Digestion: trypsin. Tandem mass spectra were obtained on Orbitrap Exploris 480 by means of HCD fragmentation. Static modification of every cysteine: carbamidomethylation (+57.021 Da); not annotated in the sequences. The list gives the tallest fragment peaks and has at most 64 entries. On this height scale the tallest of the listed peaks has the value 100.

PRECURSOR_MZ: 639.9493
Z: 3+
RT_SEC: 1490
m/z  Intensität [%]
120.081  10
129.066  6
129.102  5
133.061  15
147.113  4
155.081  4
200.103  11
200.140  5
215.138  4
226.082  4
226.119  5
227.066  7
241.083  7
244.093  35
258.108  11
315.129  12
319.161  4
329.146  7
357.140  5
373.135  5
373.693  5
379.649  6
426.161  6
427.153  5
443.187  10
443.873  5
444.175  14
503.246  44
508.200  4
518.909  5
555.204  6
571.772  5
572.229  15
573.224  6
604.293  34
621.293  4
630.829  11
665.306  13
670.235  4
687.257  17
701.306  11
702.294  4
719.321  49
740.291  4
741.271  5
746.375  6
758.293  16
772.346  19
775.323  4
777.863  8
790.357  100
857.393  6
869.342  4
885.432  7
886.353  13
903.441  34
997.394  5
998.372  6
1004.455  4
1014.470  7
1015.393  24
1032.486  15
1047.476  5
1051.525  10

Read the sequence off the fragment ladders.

Charge 3+ and m/z 639.9493 put the neutral mass of the precursor at 1916.826 Da.

For the y series, read from the C-terminus and start from water plus a proton (19.018):
y1 147.113: +128.095 = K
y3 319.161: +172.048 = perhaps D + G (order unknown)
y5 503.246: +184.085 = perhaps P + S (order unknown)
y6 604.293: +101.047 = T
y7 719.321: +115.028 = D
y8 790.357: +71.036 = A
y9 903.441: +113.084 = L/I
y10 1032.486: +129.045 = E
Gap from the last y ion to MH+: 885.35 = an open gap

b-ion ladder, read starting at the N-terminus, from a single proton (1.007):
b2 244.093: +243.086 = perhaps D + Q, or E + N, or G + W (order unknown)
b3 315.129: +71.036 = A
b4 443.187: +128.058 = Q
b5 572.229: +129.042 = E
b6 687.257: +115.028 = D
b7 758.293: +71.036 = A
b8 886.353: +128.060 = Q
b9 1015.393: +129.040 = E

So far the sequence reads [gap 243.086]AQEDAQELADT[gap 184.085][gap 172.048]K, with masses in place of the unread parts. L = Leu or Ile.

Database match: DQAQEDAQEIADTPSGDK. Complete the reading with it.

243.086: DQ, 243.086 by calculation
184.085: PS, 184.085 by calculation
172.048: GD, 172.048 by calculation
Its calculated mass is 1916.824 Da, and the precursor gives 1916.826.

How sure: 0.98
Peak labels:
129.10  y1-H2O
147.11  y1
200.10  internal-QA
226.08  b2-H2O
227.07  b2-NH3
244.09  b2
258.11  internal-QE
315.13  b3
319.16  y3
329.15  internal-AQE
357.14  internal-PSGD
373.14  internal-QED
426.16  b4-NH3
443.19  b4
444.18  internal-AQED
503.25  y5
555.20  b5-NH3
571.77  y11-H2O^2+
572.23  b5
604.29  y6
670.24  b6-NH3
687.26  b6
701.31  y7-H2O
702.29  y7-NH3
719.32  y7
740.29  b7-H2O
741.27  b7-NH3
758.29  b7
772.35  y8-H2O
790.36  y8
885.43  y9-H2O
886.35  b8
903.44  y9
997.39  b9-H2O
998.37  b9-NH3
1014.47  y10-H2O
1015.39  b9
1032.49  y10